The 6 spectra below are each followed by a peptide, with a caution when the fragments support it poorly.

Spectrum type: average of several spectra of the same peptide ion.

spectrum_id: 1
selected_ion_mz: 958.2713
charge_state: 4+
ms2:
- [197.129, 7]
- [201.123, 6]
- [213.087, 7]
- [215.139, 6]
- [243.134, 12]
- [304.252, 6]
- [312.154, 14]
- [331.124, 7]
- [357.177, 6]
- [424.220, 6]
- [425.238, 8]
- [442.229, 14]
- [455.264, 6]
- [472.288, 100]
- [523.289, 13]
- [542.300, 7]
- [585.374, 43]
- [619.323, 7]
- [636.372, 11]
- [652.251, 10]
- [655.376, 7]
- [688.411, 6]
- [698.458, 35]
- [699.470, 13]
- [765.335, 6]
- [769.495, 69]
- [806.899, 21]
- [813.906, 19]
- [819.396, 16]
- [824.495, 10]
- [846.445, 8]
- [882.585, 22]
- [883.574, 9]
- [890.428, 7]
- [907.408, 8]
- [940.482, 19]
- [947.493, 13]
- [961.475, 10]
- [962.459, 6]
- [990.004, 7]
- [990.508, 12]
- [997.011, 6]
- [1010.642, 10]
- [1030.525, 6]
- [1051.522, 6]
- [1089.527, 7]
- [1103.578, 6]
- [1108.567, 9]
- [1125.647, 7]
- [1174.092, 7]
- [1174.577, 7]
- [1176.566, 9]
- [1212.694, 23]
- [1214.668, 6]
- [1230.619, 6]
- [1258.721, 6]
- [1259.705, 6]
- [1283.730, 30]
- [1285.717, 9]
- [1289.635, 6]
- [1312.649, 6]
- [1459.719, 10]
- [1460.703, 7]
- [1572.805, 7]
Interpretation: HPDTLLAARSGSPLVIGLGMGENFIASDQLALLPVTR
Probability correct: 90%
Calculated mass: 3829.0560 Da; Species: Escherichia coli
Ion assignments:
472.288 → y4
585.374 → y5
698.458 → y6
769.495 → y7
882.585 → y8
1010.642 → y9
1125.647 → y10
1212.694 → y11
1283.730 → y12
455.264 → y4-NH3
197.129 → internal PV
201.123 → internal VT
213.087 → internal PD
215.139 → internal TL
331.124 → internal SDQ
357.177 → internal DQL
699.470 → y6 isotope
883.574 → y8 isotope

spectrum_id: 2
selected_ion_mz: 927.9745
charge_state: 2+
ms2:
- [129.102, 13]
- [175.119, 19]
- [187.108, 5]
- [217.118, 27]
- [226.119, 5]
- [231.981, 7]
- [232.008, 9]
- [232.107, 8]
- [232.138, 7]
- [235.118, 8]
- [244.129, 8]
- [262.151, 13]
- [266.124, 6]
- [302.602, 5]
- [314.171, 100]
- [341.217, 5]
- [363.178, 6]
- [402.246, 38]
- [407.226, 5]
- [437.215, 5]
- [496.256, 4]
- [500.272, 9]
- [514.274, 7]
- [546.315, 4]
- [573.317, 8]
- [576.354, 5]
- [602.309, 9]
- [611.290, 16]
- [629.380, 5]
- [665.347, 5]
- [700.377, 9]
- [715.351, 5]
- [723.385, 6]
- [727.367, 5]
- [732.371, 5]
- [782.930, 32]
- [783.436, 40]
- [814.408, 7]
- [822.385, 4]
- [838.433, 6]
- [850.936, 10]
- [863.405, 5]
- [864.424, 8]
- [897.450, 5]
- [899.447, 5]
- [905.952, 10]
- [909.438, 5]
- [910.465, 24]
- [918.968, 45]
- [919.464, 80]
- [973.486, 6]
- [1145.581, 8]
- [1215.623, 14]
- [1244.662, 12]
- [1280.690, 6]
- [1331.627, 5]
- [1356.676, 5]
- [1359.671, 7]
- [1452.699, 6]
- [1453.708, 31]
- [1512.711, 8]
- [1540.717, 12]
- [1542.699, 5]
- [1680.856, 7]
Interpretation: GPGAGRDVTAGAIQSDINR
Probability correct: 99%
Calculated mass: 1853.9344 Da; Species: Escherichia coli
Ion assignments:
175.119 → y1
402.246 → y3
732.371 → y6
973.486 → y9
1145.581 → y11
573.317 → y11++
1244.662 → y12
1359.671 → y13
850.936 → y17++
899.447 → y18++
496.256 → b6
611.290 → b7
1453.708 → b16
727.367 → b16++
1680.856 → b18
715.351 → y6-NH3
514.274 → y10-NH3++
864.424 → b10-H2O
918.968 → prec-H2O++
919.464 → prec-NH3++
226.119 → internal PGA

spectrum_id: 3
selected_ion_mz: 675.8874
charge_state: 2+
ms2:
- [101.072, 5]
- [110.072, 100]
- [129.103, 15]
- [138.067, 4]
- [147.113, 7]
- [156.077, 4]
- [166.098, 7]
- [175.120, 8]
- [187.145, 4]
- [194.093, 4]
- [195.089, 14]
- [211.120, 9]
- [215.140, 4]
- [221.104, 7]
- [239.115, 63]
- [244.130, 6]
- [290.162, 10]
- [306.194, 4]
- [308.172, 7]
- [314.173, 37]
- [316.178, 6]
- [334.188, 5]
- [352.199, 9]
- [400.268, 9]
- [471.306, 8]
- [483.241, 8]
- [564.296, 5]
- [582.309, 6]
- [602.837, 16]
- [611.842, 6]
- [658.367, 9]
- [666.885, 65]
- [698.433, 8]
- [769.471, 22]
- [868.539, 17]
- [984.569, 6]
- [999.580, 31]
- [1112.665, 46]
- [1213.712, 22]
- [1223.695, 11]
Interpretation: HTIMVANLAPRK
Probability correct: 99%
Calculated mass: 1349.7602 Da; Species: Escherichia coli
Ion assignments:
147.113 → y1
400.268 → y3
471.306 → y4
698.433 → y6
769.471 → y7
868.539 → y8
999.580 → y9
1112.665 → y10
1213.712 → y11
239.115 → b2
352.199 → b3
483.241 → b4
582.309 → b5
602.837 → b11++
129.103 → y1-H2O
221.104 → b2-H2O
334.188 → b3-H2O
564.296 → b5-H2O
211.120 → a2
666.885 → prec-H2O++
187.145 → internal TI-CO
215.140 → internal TI
110.072 → imm. H

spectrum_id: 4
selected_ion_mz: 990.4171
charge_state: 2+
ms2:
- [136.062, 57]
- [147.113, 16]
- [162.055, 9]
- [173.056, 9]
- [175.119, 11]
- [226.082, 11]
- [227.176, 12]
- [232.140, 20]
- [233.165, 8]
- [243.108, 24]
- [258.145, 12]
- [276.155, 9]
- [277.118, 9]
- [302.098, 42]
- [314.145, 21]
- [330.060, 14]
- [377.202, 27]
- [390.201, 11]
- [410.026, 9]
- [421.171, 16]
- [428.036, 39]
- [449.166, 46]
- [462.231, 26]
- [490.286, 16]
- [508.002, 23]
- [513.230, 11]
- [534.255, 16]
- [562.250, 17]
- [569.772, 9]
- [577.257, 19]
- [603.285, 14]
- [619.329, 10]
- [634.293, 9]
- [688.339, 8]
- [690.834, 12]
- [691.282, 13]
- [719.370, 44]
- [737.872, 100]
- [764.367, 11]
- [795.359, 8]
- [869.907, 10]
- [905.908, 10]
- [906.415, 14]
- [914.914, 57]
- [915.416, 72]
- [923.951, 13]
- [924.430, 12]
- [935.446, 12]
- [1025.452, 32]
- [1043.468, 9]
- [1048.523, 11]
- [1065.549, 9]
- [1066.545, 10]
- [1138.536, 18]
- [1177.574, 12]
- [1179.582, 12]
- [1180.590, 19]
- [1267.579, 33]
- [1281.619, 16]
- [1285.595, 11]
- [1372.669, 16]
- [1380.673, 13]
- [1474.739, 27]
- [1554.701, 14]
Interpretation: GNES(+79.97)DVYSSEIPAEFQK
Probability correct: 20%
Also possible: GNESDVYS(+79.97)SEIPAEFQK, 20%; GNESDVY(+79.97)SSEIPAEFQK, 15%
Ion assignments under the best match:
147.113 → y1
719.370 → y6
1048.523 → y9
258.145 → y2-NH3
534.255 → y4-NH3
1281.619 → y11-NH3
1380.673 → y12-NH3
690.834 → y12-NH3++

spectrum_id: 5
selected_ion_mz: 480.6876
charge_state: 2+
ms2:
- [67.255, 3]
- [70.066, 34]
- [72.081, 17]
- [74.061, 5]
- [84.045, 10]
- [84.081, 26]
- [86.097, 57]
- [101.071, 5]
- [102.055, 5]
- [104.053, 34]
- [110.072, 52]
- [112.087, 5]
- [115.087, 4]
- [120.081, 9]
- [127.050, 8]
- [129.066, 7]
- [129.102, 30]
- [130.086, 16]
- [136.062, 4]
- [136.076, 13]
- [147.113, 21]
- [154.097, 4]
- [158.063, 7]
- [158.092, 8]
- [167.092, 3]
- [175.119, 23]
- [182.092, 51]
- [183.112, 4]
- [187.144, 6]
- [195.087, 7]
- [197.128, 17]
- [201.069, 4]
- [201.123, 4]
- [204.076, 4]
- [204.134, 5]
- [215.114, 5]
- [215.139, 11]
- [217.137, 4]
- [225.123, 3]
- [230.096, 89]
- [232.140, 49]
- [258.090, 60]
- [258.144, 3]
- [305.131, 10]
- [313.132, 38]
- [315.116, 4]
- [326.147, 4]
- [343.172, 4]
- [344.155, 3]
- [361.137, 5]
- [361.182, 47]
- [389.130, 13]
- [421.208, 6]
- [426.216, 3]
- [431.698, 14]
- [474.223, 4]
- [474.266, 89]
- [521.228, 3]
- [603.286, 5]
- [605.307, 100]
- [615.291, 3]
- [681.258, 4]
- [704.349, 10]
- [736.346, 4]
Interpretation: GS(+79.97)MMIEGR
Probability correct: 99%
Calculated mass: 959.3606 Da; Species: Escherichia coli
Ion assignments:
175.119 → y1
232.140 → y2
361.182 → y3
474.266 → y4
605.307 → y5
736.346 → y6
158.092 → y1-NH3
215.114 → y2-NH3
343.172 → y3-H2O
344.155 → y3-NH3
127.050 → b2-H3PO4
258.090 → b3-H3PO4
389.130 → b4-H3PO4
431.698 → prec-H3PO4++
84.045 → imm. E-H2O
86.097 → imm. L/I
102.055 → imm. E
104.053 → imm. M
112.087 → imm. R-NH3

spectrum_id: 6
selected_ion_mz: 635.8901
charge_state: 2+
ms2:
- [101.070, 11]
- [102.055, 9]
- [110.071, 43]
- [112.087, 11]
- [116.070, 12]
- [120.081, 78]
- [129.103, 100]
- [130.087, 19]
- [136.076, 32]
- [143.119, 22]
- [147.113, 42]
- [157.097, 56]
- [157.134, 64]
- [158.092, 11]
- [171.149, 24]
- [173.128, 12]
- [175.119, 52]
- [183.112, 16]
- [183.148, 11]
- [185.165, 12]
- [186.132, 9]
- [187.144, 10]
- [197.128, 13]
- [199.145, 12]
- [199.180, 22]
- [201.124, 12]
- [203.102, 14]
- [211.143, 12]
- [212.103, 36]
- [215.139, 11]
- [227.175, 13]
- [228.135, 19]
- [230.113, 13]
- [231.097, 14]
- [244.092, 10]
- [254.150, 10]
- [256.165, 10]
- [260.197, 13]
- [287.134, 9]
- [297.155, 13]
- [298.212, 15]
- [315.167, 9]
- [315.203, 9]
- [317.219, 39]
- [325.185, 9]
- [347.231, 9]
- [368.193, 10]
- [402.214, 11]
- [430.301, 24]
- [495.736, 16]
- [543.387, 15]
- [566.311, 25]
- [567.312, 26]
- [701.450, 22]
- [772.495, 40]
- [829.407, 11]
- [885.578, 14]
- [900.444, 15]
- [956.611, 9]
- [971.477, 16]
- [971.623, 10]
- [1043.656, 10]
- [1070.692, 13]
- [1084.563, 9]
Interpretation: GVASALASALLGLK
Probability correct: 99%
Calculated mass: 1269.7656 Da; Species: Escherichia coli
Ion assignments:
147.113 → y1
260.197 → y2
317.219 → y3
430.301 → y4
543.387 → y5
701.450 → y7
772.495 → y8
885.578 → y9
956.611 → y10
1043.656 → y11
157.097 → b2
228.135 → b3
315.167 → b4
130.087 → y1-NH3
297.155 → b4-H2O
368.193 → b5-H2O
129.103 → a2
212.103 → internal ASA-H2O
230.113 → internal ASA
256.165 → internal ALA
298.212 → internal ALL

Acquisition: Material from Escherichia coli was analysed. How were the ions fragmented? By HCD.